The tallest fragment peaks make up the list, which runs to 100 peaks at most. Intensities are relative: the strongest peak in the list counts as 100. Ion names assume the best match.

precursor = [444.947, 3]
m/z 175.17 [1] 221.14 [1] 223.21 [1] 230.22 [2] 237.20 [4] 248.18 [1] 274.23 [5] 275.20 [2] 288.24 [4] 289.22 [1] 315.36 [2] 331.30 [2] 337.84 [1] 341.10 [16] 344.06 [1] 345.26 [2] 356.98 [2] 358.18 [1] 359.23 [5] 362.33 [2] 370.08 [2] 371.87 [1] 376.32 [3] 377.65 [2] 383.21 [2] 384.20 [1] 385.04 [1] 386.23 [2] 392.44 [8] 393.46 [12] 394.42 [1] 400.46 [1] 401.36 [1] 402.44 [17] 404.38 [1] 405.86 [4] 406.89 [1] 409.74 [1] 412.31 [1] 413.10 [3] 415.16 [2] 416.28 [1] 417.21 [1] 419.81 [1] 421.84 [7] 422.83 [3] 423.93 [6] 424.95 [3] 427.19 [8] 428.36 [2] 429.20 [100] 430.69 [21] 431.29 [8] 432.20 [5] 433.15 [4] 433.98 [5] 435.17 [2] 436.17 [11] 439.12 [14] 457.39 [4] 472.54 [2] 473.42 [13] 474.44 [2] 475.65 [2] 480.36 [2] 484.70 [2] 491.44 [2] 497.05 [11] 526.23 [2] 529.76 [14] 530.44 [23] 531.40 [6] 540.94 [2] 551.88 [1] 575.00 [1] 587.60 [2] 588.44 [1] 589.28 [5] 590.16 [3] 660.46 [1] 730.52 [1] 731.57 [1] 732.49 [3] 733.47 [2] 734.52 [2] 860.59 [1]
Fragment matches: 376.32 is y1+ +K(tmt) | 473.42 is y2+ +P | 530.44 is y3+ +G | 402.44 is b6++ | 430.69 is b7++ +G | 359.23 is y1-NH3+ | 427.19 is b2-H2O+ | 393.46 is b6-H2O++ | 436.17 is y7-H2O++ or y7-NH3++ | 439.12 is precursor-H2O+++ | 474.44 is y2+ 13C | 531.40 is y3+ 13C
Peptide call: (tmt)-KSSATVGPK(tmt) (confidence 65%) or K(tmt)SSATVGPK(tmt) (confidence 15%) or other (confidence 20%)
Localization is not certain.
Precursor neutral mass: 1331.819 Da

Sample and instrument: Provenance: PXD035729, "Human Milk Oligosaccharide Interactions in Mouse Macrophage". Sample origin: Mus musculus. Proteolysis: trypsin. Spectra were acquired by CID fragmentation. MS2 resolution: low (0.5 m/z tolerance).